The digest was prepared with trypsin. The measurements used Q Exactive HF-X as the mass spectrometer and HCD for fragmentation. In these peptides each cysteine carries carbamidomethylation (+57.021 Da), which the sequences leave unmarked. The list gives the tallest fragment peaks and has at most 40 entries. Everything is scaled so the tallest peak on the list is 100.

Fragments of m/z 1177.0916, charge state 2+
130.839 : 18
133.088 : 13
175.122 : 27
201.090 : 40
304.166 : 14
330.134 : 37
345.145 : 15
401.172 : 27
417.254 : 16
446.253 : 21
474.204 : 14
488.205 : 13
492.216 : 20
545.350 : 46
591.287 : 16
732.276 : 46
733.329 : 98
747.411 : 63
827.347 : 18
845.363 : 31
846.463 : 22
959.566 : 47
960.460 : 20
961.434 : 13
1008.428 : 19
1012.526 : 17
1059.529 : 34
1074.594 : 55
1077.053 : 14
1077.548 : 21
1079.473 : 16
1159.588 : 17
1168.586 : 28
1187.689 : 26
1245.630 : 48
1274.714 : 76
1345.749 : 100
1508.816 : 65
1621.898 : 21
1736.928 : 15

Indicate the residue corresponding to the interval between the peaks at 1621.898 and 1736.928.
Observed difference: 115.030. Matching residue: aspartate (D). Residue mass: 115.027.

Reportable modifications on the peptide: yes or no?
No, none to report.

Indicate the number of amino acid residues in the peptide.
Its length is 21 residues.

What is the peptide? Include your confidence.
AEEASEDLYASIDLVSDKLER (confidence 99%)

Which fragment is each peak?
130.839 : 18 ?
133.088 : 13 ?
175.122 : 27 y1
201.090 : 40 b2
304.166 : 14 y2
330.134 : 37 b3
345.145 : 15 ?
401.172 : 27 b4
417.254 : 16 y3
446.253 : 21 ?
474.204 : 14 ?
488.205 : 13 b5
492.216 : 20 ?
545.350 : 46 y4
591.287 : 16 ?
732.276 : 46 b7
733.329 : 98 ?
747.411 : 63 y6
827.347 : 18 b8-H2O
845.363 : 31 b8
846.463 : 22 ?
959.566 : 47 y8
960.460 : 20 b18-NH3 2+
961.434 : 13 ?
1008.428 : 19 b9
1012.526 : 17 y18 2+
1059.529 : 34 ?
1074.594 : 55 y9
1077.053 : 14 y19 2+
1077.548 : 21 y19 2+ isotope
1079.473 : 16 b10
1159.588 : 17 ?
1168.586 : 28 precursor-NH3 2+
1187.689 : 26 y10
1245.630 : 48 ?
1274.714 : 76 y11
1345.749 : 100 y12
1508.816 : 65 y13
1621.898 : 21 y14
1736.928 : 15 y15
Another precursor seems to contribute: SAADFVSETTVSVVNLPNDEMK/2 at m/z 1177.08, with 345.145 [b4]; 492.216 [b5]; 591.287 [b6]; 733.329 [y6]; 1059.529 [y9]; 1245.630 [y11]